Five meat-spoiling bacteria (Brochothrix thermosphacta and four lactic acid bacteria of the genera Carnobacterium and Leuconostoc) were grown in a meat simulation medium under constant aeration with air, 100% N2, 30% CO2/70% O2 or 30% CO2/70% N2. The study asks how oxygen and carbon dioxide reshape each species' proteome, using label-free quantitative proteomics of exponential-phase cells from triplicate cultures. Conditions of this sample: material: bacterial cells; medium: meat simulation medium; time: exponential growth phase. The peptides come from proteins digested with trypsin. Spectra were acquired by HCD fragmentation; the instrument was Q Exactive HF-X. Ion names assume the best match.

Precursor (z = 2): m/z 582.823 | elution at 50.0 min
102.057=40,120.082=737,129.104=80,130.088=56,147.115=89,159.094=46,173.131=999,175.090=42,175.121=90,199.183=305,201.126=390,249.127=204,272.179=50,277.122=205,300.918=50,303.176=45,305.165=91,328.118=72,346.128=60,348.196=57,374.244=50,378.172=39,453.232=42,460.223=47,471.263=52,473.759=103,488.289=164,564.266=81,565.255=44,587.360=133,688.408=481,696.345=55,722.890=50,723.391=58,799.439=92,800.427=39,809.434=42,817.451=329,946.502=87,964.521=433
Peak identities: 147.115 [y1 +K], 374.244 [y3 +NL], 488.289 [y4 +N], 587.360 [y5 +V], 688.408 [y6 +T], 817.451 [y7 +E], 964.521 [y8 +F], 201.126 [b2 +SL], 348.196 [b3 +F], 129.104 [y1-H2O], 130.088 [y1-NH3], 471.263 [y4-NH3], 799.439 [y7-H2O], 800.427 [y7-NH3], 473.759 [y8-H2O^2], 173.131 [a2], 249.127 [int(FE-CO)], 277.122 [int(FE)], 378.172 [int(FET)], 102.057 [immonium E], 120.082 [immonium F]
Putative IDs:
- SLFETVNNLK (very high)
Molecular formula: C52H85N13O17; Calculated mass: 1163.6186 Da; Backbone bonds with an ion: 7 of 9; Observed mass: 1163.631 Da